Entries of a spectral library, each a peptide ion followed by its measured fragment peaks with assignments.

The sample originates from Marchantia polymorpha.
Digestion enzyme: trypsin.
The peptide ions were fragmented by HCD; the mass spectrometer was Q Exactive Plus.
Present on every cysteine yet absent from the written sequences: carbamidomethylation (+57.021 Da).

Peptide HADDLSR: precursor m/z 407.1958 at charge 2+
105.07	7	?
110.07	100	H immonium
112.09	4	R-17 immonium
113.07	22	?
129.10	26	?
130.09	4	?
138.07	5	?
147.11	9	?
158.09	3	y1-17
161.07	16	?
164.08	3	?
175.12	16	y1
181.11	17	a2
189.07	10	?
193.10	5	?
209.10	25	b2
212.10	4	?
216.10	5	?
240.13	10	?
245.12	4	y2-17
284.17	3	?
292.14	3	?
309.16	3	?
357.71	3	?
360.19	3	?
375.23	20	y3
385.18	4	?
397.70	3	?
398.19	8	precursor-18^2
398.23	3	?
438.25	23	?
439.16	7	b4
442.28	18	?
490.26	12	y4
556.32	13	?
561.27	4	?
599.39	12	?
605.29	29	y5
624.30	5	?
676.32	51	y6
Assignment confidence: 99%

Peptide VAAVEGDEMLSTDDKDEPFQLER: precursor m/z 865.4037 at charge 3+
143.12	69	a2
171.11	100	b2
175.12	14	y1
197.13	15	?
201.12	7	internal LS
229.12	8	internal VE
242.15	93	b3
244.16	5	?
300.15	6	internal AVE
302.10	6	internal EGD
304.16	5	y2
313.22	22	a4
341.22	12	b4
371.19	12	internal QLE
544.17	5	?
651.31	6	?
746.85	6	y12^2
789.42	27	y6
790.35	14	?
790.86	12	?
846.90	14	y14^2
912.42	13	y15^2
918.47	14	y7
976.95	15	y16^2
1033.49	11	y8
1034.47	12	?
1034.96	9	?
1054.46	5	y18-17^2
1062.97	65	y18^2
1118.49	21	y19-18^2
1127.49	79	y19^2
1161.59	7	y9
1177.03	27	y20^2
1212.55	34	y21^2
1248.07	10	y22^2
1276.62	9	y10
1391.64	7	y11
1492.69	7	y12
1579.72	17	y13
1692.80	5	y14
Assignment confidence: 99%

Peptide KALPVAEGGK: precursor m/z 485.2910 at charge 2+
101.07	6	?
101.11	7	a1
102.06	7	E immonium
120.08	9	?
129.07	9	?
129.10	100	y1-18
130.09	19	y1-17
136.08	6	?
147.11	36	y1
149.02	94	?
155.12	8	?
167.03	16	?
175.12	15	?
182.13	7	b2-18
183.11	22	b2-17
186.12	10	y2-18
197.16	19	?
200.14	13	b2
204.13	14	y2
261.16	16	y3
274.19	10	?
285.16	6	?
294.18	7	?
295.21	17	b3-18
296.20	9	b3-17
313.22	19	b3
329.18	10	y7^2
351.20	19	?
390.20	9	y4
404.23	8	?
450.27	12	?
461.24	19	y5
476.78	20	precursor-17^2
500.24	9	?
507.29	21	?
560.31	7	y6
578.33	74	?
657.36	95	y7
770.44	26	y8
841.48	28	y9
Assignment confidence: 99%

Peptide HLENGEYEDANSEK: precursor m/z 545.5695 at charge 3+
102.06	37	E immonium
110.07	16	H immonium
120.08	7	?
129.10	72	y1-18
130.09	18	y1-17
136.08	100	Y immonium
147.11	37	y1
157.13	9	?
159.11	8	?
175.12	6	?
185.13	12	?
187.07	7	internal GE
223.16	8	a2
251.15	22	b2
265.12	10	internal EY-28
293.11	9	internal EY
313.15	17	?
362.18	7	b3-18
363.19	14	y3
380.19	7	b3
452.24	8	?
477.23	10	y4
502.26	13	?
528.29	6	?
536.74	15	?
537.24	16	?
548.27	19	y5
551.26	30	b5
620.33	7	?
663.29	45	y6
680.30	45	b6
691.38	8	?
774.32	10	y7-18
782.35	11	?
792.33	28	y7
843.35	9	b7
906.47	15	?
955.40	13	y8
961.41	23	?
977.49	6	?
Assignment confidence: 99%